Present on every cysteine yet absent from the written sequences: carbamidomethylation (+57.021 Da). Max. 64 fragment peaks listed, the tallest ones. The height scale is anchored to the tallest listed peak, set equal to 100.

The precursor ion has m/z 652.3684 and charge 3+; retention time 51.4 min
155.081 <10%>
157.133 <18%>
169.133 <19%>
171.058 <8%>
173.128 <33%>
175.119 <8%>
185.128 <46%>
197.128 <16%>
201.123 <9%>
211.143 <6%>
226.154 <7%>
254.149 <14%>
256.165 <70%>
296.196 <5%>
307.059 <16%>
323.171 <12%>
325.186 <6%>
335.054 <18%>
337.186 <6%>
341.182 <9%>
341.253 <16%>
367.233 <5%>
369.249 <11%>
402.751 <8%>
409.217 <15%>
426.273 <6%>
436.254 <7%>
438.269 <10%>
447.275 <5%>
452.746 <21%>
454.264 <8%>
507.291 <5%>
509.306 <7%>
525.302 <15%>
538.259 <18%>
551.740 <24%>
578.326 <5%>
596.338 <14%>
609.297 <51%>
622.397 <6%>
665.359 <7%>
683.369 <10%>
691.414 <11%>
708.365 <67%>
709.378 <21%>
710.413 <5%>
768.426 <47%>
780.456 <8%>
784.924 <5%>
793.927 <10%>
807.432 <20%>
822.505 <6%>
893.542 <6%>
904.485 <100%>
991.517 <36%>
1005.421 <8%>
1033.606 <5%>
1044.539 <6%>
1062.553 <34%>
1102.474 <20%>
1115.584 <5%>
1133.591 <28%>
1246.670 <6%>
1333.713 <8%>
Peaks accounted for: 175.119 (y1); 409.217 (y3); 538.259 (y4); 609.297 (y5); 708.365 (y6); 807.432 (y7); 904.485 (y8); 452.746 (y8^2); 991.517 (y9); 1062.553 (y10); 1133.591 (y11); 1246.670 (y12); 1333.713 (y13); 793.927 (y16^2); 185.128 (b2); 256.165 (b3); 369.249 (b4); 822.505 (b9); 893.542 (b10); 1044.539 (y10-H2O); 1115.584 (y11-H2O); 784.924 (y16-H2O^2); 691.414 (b8-H2O); 1033.606 (b12-H2O); 157.133 (a2); 341.253 (a4); 155.081 (internal PG); 169.133 (internal PV-CO); 173.128 (internal SL-CO); 197.128 (internal PV); 201.123 (internal SL); 211.143 (internal LP); 254.149 (internal PGV); 296.196 (internal PVV); 341.182 (internal PGVS); 367.233 (internal LPGV); 454.264 (internal PGVSL); 525.302 (internal PGVSLA)
Best candidate: LAALPGVSLAASPVVAEYAR 99%
Mods: none; Molecular formula: C89H147N23O26; Monoisotopic mass: 1954.0888 Da; Precursor error: -2.8 ppm; Matched intensity: 72%; Bonds covered: 15 of 19; Observed mass: 1954.083 Da; Order taken from the database: L1-A2, P5-V7, Y18-A19

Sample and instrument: Species of origin: Homo sapiens. Fragmentation by HCD.